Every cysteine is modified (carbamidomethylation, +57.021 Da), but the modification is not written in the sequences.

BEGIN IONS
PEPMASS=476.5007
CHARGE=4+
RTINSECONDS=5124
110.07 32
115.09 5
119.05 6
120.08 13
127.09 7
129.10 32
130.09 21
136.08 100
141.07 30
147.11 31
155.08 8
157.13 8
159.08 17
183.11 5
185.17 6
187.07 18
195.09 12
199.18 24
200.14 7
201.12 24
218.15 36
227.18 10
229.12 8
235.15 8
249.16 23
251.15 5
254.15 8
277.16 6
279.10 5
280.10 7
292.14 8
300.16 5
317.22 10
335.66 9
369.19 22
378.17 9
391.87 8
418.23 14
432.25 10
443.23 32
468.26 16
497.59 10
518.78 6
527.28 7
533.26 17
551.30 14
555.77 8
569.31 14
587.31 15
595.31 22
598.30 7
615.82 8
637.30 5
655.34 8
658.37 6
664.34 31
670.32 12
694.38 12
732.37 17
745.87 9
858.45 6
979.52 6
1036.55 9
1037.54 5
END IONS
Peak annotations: {"147.11": "y1", "218.15": "y2", "418.23": "y4", "533.26": "y5", "670.32": "y6", "335.66": "y6++", "979.52": "y9", "1036.55": "y10", "518.78": "y10++", "587.31": "y11++", "391.87": "y11+++", "615.82": "y12++", "664.34": "y13++", "443.23": "y13+++", "745.87": "y14++", "497.59": "y14+++", "187.07": "b2", "300.16": "b3", "129.10": "y1-H2O", "130.09": "y1-NH3", "200.14": "y2-H2O", "201.12": "y2-NH3", "159.08": "a2", "127.09": "internal-PG-CO", "155.08": "internal-PG", "195.09": "internal-GH", "199.18": "internal-II-CO", "227.18": "internal-II", "229.12": "internal-DI", "249.16": "internal-IY-CO", "251.15": "internal-IH", "254.15": "internal-GPV", "277.16": "internal-IY", "292.14": "internal-PGH", "110.07": "imm. H", "136.08": "imm. Y"}
Top hit: ADIIYPGHGPVIHN[+0.9840]AEAK [99%]
Theoretical neutral mass: 1901.9636 Da
Error: +5.3 ppm
Intensity explained: 69%
Bonds covered: 13 of 17
From protein: Endoribonuclease LACTB2 (LACTB2, Q53H82)
Species: Homo sapiens
Observed mass: 1901.974 Da
Residues whose order the peaks leave open: A1-D2, P10-I12, A15-E16
Probably mixed in: RPDVTYVYDVAK (3+), giving y3 317.22, b3 369.19, y4 432.25, b4 468.26, b5 569.31, y5 595.31, y6 694.38, b6 732.37

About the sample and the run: Source species: Homo sapiens. The sample: method: Q Exactive, LC-MS/MS. The protease used was trypsin. The fragments were produced by HCD.